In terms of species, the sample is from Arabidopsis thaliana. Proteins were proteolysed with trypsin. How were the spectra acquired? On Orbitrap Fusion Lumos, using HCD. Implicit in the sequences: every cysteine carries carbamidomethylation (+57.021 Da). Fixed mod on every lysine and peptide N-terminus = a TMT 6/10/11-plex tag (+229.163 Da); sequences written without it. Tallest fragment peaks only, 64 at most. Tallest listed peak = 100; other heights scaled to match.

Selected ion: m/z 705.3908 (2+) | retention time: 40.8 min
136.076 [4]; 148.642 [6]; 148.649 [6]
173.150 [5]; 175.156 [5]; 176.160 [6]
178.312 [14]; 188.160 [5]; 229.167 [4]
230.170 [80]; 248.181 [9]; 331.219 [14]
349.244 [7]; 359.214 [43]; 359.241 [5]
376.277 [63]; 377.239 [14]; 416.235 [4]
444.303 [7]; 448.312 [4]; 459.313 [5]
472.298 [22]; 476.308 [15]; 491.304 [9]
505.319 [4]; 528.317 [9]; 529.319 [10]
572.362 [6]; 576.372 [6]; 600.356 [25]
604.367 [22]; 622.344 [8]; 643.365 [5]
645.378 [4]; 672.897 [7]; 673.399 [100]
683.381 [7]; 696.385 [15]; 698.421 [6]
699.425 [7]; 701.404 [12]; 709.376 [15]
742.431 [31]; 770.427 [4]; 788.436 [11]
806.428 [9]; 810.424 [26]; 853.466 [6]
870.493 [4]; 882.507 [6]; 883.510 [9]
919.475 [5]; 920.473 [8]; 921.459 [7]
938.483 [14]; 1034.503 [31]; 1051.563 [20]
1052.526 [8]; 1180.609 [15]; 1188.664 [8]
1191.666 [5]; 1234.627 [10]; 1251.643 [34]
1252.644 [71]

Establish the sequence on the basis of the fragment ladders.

Precursor neutral mass is 1408.767 Da (m/z 705.3908, charge state 2+).

The y ions, taken from the C-terminus, build up from water plus a proton (19.018):
y1 376.277: +357.259 = K(+229.16)
y2 491.304: +115.027 = D
y3 622.344: +131.040 = M
y4 709.376: +87.032 = S
y5 810.424: +101.048 = T
y6 938.483: +128.059 = Q
y7 1051.563: +113.080 = L/I
From the last y ion to the whole peptide (MH+): 358.21 = E with the terminal +229.16

The b series is read from the N-terminus and starts from a proton (1.007):
b1 359.214: +358.207 = E with the terminal +229.16
b2 472.298: +113.084 = L/I
b3 600.356: +128.058 = Q
b4 701.404: +101.048 = T
b5 788.436: +87.032 = S
b6 919.475: +131.039 = M
b7 1034.503: +115.028 = D
Final b -> MH+ less water: 357.26 = K(+229.16)

Match: ELQTSMDK, calculated mass 1408.764 Da. The mass differences alone cannot distinguish L from I.

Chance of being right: 0.99
Peak identities: intact tag at 230.170, a1 at 331.219, b1 at 359.214, y1 at 376.277, a2 at 444.303, b2 at 472.298, y2 at 491.304, a3 at 572.362, b3 at 600.356, y3 at 622.344, p-H2O++ at 696.385, b4 at 701.404, y4 at 709.376, b5-H2O at 770.427, b5 at 788.436, y5 at 810.424, b6 at 919.475, y6-H2O at 920.473, y6-NH3 at 921.459, y6 at 938.483, b7 at 1034.503, y7 at 1051.563